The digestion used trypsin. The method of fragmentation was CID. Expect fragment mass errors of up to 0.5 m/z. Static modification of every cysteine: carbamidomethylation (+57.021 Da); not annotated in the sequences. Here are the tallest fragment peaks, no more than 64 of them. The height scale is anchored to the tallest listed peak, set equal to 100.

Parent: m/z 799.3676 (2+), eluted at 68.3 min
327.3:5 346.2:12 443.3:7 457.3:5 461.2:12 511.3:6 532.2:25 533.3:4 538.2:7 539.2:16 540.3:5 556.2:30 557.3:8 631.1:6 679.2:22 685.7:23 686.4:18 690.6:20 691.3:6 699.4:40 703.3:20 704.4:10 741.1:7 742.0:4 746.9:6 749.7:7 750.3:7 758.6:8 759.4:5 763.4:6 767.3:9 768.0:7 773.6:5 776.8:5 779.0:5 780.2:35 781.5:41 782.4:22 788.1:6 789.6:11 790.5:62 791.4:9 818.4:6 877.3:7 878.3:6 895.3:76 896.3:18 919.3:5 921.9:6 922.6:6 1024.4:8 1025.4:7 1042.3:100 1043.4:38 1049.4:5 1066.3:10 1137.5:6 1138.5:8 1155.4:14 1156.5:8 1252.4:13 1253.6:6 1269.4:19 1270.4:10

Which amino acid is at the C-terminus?
The residue is arginine (R).

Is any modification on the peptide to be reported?
Affirmative: oxidation on M9.

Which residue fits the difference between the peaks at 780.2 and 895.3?
The spacing of 115.1 matches aspartate (D), whose residue mass is 115.0.

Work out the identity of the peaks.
{"y3": 346.2, "y4": 461.2, "y5": 532.2, "y6": 679.2, "y7": 780.2, "y8": 895.3, "y9": 1042.3, "y10": 1155.4, "y11": 1269.4, "y12(2+)": 699.4, "y13(2+)": 749.7, "b4": 443.3, "b5": 556.2, "b6": 703.3, "b7": 818.4, "b8": 919.3, "b9": 1066.3, "b11": 1252.4, "y8-H2O": 877.3, "y9-H2O": 1024.4, "y10-NH3": 1138.5, "b5-H2O": 538.2, "b5-NH3": 539.2, "b9-NH3": 1049.4, "precursor-H2O(2+)": 790.5, "y5 M+1": 533.3, "b5-NH3 M+1": 540.3, "b5 M+1": 557.3, "b6 M+1": 704.4, "y8 M+1": 896.3, "y9 M+1": 1043.4, "y10 M+1": 1156.5, "b11 M+1": 1253.6, "y11 M+1": 1270.4}

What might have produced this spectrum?
VTQNLFDTM(+15.99)ADNGR (prob. 99%)

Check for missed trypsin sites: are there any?
The peptide contains none.

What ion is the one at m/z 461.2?
m/z 461.2 represents y4, namely the last 4 residues (DNGR), charge 1+.

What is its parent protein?
Oligomycin sensitivity conferral protein (CGI_10018683, K1RG04), residues 877 to 890; it is shared, with other genes numbering 4.